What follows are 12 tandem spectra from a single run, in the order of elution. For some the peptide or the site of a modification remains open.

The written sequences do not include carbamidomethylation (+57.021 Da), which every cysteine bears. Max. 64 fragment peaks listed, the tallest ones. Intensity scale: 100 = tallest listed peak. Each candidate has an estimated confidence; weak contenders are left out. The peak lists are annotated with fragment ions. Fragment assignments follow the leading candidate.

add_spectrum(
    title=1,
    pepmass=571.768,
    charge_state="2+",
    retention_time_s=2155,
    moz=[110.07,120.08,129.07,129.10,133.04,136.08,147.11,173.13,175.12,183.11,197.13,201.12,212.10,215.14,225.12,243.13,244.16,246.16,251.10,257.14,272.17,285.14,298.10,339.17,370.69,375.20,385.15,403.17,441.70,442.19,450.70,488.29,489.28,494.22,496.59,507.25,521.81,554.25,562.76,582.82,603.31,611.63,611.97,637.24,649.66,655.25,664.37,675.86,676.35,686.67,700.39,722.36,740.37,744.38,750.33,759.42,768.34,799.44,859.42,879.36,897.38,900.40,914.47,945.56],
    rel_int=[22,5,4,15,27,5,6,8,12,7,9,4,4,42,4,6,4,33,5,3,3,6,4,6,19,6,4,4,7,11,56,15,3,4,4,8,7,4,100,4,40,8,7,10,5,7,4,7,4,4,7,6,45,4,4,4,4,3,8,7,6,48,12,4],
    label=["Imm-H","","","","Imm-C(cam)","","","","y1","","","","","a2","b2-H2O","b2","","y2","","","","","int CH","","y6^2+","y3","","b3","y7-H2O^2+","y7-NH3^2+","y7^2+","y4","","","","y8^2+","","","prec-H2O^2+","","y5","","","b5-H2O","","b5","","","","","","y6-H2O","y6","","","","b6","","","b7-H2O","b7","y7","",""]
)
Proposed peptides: {"EICHDLEAR": "very high, 99%"}
Calculated mass: 1141.5186 Da
Explained intensity: 72%
Source protein: Myosin-9 (Myh9, Q8VDD5)
Residues: 915-923

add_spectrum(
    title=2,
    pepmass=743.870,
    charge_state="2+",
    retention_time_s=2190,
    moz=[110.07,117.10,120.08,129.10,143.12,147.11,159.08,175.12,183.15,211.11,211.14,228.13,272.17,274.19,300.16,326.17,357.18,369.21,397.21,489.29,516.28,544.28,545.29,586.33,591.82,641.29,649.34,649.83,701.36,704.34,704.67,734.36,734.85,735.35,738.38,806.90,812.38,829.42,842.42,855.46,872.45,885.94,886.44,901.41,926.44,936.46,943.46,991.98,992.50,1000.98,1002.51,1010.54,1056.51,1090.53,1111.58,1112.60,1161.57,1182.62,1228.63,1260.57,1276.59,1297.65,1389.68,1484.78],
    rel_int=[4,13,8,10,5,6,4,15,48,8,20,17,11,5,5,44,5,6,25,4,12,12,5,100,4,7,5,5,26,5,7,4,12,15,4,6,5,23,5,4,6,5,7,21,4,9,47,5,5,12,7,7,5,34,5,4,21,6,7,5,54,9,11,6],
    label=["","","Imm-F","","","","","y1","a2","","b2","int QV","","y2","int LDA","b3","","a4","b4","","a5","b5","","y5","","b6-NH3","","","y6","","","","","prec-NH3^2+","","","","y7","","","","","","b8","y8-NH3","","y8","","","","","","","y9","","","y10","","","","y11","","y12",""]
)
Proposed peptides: {"PLDAFNQDPSQVR": "very high, 99%"}
Calculated mass: 1485.7212 Da
Explained intensity: 70%
Source protein: Xin actin-binding repeat-containing protein 1 (Xirp1, O70373)
Residues: 277-289

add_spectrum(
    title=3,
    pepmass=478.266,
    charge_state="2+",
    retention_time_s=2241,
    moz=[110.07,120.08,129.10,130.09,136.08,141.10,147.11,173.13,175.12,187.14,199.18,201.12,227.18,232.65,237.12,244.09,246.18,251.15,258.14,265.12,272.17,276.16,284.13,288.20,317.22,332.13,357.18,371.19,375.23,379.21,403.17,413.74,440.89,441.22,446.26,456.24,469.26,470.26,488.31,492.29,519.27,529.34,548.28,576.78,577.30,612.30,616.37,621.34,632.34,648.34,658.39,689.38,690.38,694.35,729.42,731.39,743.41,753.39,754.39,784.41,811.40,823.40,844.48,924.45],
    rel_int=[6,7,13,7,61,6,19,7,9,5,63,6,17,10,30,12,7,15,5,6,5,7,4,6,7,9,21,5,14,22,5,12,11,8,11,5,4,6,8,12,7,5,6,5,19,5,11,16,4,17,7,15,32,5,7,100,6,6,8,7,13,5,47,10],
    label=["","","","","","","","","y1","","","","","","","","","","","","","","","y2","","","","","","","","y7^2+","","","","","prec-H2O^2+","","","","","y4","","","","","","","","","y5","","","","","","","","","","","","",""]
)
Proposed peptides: {"EAPELQIR": "moderate, 75%", "something else": "very low, 25%"}

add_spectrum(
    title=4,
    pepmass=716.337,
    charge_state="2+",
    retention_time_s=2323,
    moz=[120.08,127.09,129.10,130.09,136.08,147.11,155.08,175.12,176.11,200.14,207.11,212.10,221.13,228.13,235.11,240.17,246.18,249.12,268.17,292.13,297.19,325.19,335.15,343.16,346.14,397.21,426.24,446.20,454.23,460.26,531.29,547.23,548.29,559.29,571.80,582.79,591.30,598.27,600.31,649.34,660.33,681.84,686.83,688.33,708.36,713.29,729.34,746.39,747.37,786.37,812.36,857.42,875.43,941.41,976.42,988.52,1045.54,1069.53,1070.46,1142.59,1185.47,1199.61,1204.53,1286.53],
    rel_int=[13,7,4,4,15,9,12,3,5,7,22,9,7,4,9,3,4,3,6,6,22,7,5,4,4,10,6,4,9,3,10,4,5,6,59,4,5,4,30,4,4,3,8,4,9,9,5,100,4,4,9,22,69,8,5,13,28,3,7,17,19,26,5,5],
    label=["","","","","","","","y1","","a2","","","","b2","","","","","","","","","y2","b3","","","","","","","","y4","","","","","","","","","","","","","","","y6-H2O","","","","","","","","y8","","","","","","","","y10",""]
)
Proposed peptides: {"NIDINDVTPN[Deamidated]CR": "low, 40%", "something else": "low, 60%"}

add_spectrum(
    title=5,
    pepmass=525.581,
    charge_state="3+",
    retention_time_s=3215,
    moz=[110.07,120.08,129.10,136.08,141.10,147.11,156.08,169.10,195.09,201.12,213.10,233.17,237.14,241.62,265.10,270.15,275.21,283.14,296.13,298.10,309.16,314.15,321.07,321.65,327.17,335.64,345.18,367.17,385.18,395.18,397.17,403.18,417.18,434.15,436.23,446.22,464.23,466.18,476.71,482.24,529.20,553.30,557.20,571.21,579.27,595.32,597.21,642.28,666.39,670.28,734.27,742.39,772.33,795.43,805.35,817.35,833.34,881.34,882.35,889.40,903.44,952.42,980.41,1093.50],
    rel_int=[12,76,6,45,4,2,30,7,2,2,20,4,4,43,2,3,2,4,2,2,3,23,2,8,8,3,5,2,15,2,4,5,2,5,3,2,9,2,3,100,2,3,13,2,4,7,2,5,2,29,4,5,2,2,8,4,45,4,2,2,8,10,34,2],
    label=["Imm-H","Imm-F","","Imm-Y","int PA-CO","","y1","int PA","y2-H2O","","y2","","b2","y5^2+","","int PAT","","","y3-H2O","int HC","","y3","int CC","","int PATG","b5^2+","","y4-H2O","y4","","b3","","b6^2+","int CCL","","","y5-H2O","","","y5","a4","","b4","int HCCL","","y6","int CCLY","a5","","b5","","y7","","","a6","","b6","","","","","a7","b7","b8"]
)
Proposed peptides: {"VHCCLYFIPATGH": "very high, 99%"}
Calculated mass: 1573.7170 Da
Explained intensity: 87%
Source protein: Septin-9 (Septin9, Q80UG5)
Residues: 406-418

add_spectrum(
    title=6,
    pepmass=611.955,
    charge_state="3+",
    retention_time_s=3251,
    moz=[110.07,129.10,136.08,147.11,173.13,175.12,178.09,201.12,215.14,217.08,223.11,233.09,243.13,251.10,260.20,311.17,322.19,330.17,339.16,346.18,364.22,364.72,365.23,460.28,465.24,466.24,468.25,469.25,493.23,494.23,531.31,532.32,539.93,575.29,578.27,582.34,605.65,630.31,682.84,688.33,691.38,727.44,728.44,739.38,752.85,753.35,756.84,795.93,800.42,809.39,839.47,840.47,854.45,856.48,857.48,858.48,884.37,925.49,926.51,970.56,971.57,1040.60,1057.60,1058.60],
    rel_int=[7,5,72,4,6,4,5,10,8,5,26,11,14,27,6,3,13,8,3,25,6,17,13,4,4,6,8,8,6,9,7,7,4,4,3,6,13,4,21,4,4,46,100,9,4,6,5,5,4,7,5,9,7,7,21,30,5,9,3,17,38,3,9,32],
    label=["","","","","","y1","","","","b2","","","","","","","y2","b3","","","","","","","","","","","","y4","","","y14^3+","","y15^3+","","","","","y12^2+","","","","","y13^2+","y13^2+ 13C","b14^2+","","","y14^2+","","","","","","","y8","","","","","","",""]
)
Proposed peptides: {"TDLEKDIISDTSGDFR and a sodium ion in place of a proton (+21.982 Da), position not fixed by the fragments": "low, 40%", "something else": "low, 60%"}

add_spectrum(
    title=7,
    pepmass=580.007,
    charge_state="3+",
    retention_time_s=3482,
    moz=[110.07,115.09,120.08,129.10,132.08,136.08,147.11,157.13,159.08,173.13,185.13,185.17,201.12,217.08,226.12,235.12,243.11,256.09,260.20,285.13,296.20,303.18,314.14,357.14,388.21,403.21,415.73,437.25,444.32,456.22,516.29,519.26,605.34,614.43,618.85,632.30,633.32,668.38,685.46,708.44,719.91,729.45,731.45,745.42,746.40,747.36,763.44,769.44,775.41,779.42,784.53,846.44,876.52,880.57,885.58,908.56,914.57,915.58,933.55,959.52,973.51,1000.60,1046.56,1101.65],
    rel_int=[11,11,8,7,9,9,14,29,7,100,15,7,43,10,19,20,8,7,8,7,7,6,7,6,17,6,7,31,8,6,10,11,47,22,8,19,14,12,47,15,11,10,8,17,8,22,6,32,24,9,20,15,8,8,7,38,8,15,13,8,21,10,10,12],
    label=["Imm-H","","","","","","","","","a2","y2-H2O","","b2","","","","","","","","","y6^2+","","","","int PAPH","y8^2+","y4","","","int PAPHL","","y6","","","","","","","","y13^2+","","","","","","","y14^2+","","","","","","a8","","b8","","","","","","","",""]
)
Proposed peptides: {"SIVIRPLEPQPAPHLA": "moderate, 75%", "something else": "very low, 25%"}

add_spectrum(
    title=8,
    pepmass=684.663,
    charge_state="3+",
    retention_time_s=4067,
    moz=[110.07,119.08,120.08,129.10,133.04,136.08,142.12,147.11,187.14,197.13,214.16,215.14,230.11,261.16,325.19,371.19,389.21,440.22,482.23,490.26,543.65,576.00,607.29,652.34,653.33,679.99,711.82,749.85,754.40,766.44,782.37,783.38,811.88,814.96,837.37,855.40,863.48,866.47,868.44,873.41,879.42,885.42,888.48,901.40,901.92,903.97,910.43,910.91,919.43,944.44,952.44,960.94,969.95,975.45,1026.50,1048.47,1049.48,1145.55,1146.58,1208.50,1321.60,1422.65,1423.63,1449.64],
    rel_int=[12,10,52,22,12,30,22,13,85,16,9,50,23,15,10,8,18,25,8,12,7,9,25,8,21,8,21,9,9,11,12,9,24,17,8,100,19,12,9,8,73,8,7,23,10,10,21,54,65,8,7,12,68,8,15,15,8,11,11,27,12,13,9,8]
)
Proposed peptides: unidentified

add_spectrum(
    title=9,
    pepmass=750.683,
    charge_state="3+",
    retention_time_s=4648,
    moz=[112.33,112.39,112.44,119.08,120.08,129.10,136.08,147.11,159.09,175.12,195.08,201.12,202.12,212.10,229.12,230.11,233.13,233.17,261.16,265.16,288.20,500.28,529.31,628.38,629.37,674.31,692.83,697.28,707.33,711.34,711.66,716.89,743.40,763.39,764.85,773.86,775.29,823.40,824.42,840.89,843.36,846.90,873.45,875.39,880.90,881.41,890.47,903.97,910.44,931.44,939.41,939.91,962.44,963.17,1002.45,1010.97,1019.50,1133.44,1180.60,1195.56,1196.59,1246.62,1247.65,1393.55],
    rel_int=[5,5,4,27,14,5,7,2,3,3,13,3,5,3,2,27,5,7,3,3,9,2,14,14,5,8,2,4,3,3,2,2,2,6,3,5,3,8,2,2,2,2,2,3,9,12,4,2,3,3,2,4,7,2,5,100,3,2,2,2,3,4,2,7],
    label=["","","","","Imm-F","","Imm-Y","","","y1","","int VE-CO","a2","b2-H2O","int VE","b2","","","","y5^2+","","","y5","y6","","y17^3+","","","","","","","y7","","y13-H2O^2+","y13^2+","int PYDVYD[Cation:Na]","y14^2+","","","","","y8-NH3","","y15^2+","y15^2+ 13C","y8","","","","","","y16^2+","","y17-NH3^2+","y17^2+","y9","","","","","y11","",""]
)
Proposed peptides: {"TQPYDVYDQVEFDVPIGSR, carrying a sodium ion in place of a proton (+21.982 Da) at an undetermined site": "high, 90%"}
Source protein: NADH dehydrogenase [ubiquinone] iron-sulfur protein 2, mitochondrial (Ndufs2, Q91WD5)
Residues: 305-323

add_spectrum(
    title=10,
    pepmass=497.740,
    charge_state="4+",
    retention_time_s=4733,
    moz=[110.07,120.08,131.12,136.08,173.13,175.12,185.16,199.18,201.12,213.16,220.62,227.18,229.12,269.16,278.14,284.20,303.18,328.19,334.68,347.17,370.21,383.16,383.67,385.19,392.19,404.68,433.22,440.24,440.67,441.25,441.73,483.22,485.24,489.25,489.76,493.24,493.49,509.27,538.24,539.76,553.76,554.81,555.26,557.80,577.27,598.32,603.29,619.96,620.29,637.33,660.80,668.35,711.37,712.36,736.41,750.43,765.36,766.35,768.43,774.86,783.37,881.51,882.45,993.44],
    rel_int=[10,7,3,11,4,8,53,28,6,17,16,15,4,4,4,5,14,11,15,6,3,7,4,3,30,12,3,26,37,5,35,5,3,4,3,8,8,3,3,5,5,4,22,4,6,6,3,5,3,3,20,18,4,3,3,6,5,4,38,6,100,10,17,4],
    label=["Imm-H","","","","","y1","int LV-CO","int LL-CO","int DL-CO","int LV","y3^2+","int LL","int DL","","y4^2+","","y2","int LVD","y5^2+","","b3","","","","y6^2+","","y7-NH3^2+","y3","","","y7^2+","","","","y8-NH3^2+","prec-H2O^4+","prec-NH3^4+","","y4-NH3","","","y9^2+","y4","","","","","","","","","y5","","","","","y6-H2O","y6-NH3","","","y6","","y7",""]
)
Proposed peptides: {"LQQELDDLLVDLDHQR plus a calcium ion in place of two protons (+37.947 Da), site not determined": "high, 90%"}
Source protein: Myosin-9 (Myh9, Q8VDD5)
Residues: 1418-1433

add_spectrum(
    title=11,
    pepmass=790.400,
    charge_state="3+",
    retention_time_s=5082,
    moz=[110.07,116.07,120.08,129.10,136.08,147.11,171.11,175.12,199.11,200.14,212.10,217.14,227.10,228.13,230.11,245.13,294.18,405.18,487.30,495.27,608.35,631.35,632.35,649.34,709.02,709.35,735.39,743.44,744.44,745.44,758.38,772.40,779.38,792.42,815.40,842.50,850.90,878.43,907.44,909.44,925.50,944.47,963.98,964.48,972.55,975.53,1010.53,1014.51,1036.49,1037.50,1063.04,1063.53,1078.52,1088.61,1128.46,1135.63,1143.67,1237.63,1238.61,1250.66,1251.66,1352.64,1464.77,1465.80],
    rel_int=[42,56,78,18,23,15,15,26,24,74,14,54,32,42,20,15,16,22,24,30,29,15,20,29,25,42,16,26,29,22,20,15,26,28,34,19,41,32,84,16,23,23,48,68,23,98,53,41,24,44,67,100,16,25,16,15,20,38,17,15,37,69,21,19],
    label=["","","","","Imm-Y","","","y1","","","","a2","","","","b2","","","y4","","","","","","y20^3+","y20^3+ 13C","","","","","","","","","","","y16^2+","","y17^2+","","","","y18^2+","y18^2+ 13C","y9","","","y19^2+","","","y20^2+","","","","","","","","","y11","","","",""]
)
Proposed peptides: {"MLPTIIADNAGYDSADLVAQLR with a sodium ion in place of a proton (+21.982 Da); the site is not settled": "low, 40%", "something else": "low, 60%"}

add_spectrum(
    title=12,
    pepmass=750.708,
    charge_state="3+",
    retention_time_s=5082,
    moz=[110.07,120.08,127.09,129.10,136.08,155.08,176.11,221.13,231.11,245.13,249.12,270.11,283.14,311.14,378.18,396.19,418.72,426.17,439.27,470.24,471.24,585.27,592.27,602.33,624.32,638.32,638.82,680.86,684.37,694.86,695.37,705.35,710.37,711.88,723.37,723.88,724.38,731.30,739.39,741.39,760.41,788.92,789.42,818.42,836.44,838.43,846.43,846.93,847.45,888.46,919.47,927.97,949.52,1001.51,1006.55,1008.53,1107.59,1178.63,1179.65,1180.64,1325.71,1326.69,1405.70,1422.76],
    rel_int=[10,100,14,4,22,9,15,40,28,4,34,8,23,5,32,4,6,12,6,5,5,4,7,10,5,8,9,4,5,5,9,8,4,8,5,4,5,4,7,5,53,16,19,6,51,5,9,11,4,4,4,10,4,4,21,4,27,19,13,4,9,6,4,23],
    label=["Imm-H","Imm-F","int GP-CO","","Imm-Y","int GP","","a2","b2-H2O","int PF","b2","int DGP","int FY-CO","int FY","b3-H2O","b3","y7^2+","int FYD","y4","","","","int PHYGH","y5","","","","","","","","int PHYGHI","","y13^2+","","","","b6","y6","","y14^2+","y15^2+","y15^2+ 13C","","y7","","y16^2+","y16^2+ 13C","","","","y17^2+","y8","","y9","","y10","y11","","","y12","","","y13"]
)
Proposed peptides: {"FTFYDGPPFATGLPHYGHIL": "very high, 99%"}
Calculated mass: 2249.0946 Da
Explained intensity: 81%
Source protein: Isoleucine--tRNA ligase, cytoplasmic (Iars1, Q8BU30)
Residues: 41-60

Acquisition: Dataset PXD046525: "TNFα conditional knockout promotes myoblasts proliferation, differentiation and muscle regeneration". The sample material stems from Mus musculus. The study asks how loss of TNFα in muscle affects myoblast differentiation and which proteins in the TNFα pathway change. Primary myoblasts from floxed control and TNFα conditional knockout mice were differentiated for 2 days, and their nuclear and cytoplasmic proteins were profiled separately. Conditions of this sample: material: primary myoblasts; genotype: floxed control (Tnf flox); time: 2 days differentiation; extract: nuclear protein fraction. Digested with trypsin. Spectra were recorded on Orbitrap Exploris 480 using HCD fragmentation.